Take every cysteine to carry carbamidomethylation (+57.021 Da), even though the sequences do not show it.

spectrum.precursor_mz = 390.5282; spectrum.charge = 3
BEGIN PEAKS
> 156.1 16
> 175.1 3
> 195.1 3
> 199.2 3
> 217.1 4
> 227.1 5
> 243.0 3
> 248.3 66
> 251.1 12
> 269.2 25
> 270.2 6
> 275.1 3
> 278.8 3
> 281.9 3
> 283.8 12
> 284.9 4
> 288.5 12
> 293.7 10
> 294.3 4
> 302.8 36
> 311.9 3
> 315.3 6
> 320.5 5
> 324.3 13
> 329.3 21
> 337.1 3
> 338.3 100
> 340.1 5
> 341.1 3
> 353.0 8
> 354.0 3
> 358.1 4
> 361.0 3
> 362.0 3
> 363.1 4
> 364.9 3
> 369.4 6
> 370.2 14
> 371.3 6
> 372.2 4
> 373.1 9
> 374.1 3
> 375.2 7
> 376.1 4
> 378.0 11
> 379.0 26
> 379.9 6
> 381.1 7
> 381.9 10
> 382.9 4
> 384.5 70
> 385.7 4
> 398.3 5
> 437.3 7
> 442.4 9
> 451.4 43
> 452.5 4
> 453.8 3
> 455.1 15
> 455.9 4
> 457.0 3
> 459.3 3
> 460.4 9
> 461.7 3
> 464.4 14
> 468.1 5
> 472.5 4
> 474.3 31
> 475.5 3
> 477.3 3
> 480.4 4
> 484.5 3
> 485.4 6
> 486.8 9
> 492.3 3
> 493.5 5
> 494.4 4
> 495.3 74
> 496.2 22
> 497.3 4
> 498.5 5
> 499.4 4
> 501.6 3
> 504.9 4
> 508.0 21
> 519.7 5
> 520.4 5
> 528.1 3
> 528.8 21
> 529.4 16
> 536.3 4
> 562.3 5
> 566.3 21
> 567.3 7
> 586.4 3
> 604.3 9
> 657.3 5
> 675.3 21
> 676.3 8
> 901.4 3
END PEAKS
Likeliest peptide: LHHSEAPELH - 0.99
Monoisotopic mass: 1168.5625 Da | Precursor error: +0.2 ppm | Bonds covered: 7 of 9
Assigned peaks: [(156.1, "y1"), (248.3, "y4^2"), (251.1, "b2"), (269.2, "y2"), (283.8, "y5^2"), (293.7, "b5-18^2"), (302.8, "b5^2"), (329.3, "b6-18^2"), (338.3, "b6^2"), (353.0, "y9^3"), (370.2, "b3-18"), (384.5, "prec-18^3"), (398.3, "y3"), (442.4, "b8-18^2"), (451.4, "b8^2"), (460.4, "y8^2"), (477.3, "y4-18"), (495.3, "y4"), (496.2, "y4 iso1"), (508.0, "b9^2"), (528.8, "y9^2"), (566.3, "y5"), (567.3, "y5 iso1"), (604.3, "b5"), (675.3, "b6"), (676.3, "b6 iso1"), (901.4, "b8")]

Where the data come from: The sample: run type: standard; material: synthetic tryptic peptide pool. The instrument was Orbitrap Fusion ETD, and the fragmentation method was CID. Fragment m/z values are accurate only to about 0.5. These are synthetic peptides, not a digest.